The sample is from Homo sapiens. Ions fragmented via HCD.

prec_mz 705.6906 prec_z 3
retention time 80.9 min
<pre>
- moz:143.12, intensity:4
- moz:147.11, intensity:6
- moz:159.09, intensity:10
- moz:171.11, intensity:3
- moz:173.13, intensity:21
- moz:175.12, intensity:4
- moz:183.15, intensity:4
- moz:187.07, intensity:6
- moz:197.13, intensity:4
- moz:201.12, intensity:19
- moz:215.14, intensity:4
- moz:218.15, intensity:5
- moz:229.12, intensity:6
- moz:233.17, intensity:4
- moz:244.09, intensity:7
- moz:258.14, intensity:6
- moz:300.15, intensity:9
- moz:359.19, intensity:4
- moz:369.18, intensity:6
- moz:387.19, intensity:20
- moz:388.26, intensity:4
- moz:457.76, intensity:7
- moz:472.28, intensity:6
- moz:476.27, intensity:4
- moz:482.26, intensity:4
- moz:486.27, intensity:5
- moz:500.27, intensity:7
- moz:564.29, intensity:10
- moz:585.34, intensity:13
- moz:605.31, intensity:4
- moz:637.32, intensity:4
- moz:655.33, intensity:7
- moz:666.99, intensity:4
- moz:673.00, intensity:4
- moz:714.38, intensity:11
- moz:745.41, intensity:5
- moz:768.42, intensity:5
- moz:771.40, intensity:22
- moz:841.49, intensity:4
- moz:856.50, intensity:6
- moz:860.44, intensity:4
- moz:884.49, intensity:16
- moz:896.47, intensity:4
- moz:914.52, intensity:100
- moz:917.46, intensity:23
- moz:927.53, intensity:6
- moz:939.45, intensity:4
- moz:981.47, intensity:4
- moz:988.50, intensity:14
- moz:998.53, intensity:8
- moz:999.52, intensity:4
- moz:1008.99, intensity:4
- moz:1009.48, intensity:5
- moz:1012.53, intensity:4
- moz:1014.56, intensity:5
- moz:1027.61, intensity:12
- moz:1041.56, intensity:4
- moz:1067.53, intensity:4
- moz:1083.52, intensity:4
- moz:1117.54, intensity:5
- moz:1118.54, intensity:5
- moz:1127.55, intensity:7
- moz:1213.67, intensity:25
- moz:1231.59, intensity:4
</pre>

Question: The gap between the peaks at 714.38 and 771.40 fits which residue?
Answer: Measured gap 57.02 versus residue mass 57.02: a match to glycine (G).

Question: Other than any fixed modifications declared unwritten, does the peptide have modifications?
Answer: Yes. Modification entry: deamidation on Q6.

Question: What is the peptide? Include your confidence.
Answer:
  RDTLVQ(deam)GLNEAGDDLEAVAK, 99%

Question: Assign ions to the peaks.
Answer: y1 147.11, y2 218.15, y4 388.26, y7 745.41, y8 860.44, y9 917.46, y10 988.50, y11 1117.54, y12 1231.59, b4 486.27, b5 585.34, b6 714.38, b7 771.40, b8 884.49, b9 998.53, b10++ 564.29, y2-NH3 201.12, y5-NH3 500.27, a8 856.50, int. AGD 244.09, int. Q(deam)GL 300.15, y11 iso1 1118.54